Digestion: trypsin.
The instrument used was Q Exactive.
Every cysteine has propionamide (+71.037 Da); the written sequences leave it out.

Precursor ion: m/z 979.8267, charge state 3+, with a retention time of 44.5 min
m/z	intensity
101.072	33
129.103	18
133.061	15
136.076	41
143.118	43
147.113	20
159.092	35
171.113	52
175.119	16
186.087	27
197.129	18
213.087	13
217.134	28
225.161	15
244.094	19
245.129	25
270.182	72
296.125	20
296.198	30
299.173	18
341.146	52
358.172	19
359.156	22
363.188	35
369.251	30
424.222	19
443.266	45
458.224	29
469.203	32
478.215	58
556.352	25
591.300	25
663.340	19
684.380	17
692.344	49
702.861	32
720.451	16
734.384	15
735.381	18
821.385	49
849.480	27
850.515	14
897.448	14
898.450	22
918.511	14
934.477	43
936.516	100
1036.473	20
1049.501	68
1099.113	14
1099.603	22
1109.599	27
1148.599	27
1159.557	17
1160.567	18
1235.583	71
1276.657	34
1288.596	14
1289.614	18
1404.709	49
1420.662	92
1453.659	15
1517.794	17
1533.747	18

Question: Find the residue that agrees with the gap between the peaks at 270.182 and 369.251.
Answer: The residue mass of valine (V) is 99.068, which matches the gap of 99.069.

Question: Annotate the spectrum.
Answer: 147.113 -> y1 +K; 363.188 -> y3 +SE; 478.215 -> y4 +D; 591.300 -> y5 +I; 692.344 -> y6 +T; 821.385 -> y7 +E; 934.477 -> y8 +I; 1049.501 -> y9 +D; 1235.583 -> y10 +W; 1420.662 -> y12 +GQ; 1533.747 -> y13 +I; 171.113 -> b2 +GI; 270.182 -> b3 +V; 369.251 -> b4 +V; 849.480 -> b8; 936.516 -> b9 +S; 1148.599 -> b11 +PD; 1276.657 -> b12 +Q; 1404.709 -> b13 +Q; 702.861 -> b13(2+); 1517.794 -> b14 +I; 129.103 -> y1-18; 1036.473 -> y18-17(2+); 918.511 -> b9-18; 143.118 -> a2; 186.087 -> internal GQ; 213.087 -> internal PD; 244.094 -> internal DQ; 299.173 -> internal QIG; 341.146 -> internal PDQ; 469.203 -> internal PDQQ; 101.072 -> imm(Q); 159.092 -> imm(W)

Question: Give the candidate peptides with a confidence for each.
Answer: {"GIVVLTHESPDQQIGQWDIETIDSEK": "99%"}

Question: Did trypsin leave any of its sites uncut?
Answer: No missed sites.

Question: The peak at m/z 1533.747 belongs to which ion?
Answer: For m/z 1533.747, the assignment is y13: the last 13 residues (IGQWDIETIDSEK), charge 1+.

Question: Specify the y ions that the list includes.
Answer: y1, y3, y4, y5, y6, y7, y8, y9, y10, y12 and y13.

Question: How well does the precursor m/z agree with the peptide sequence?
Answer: Since the calculated m/z is 979.8207, the error works out to +6.1 ppm.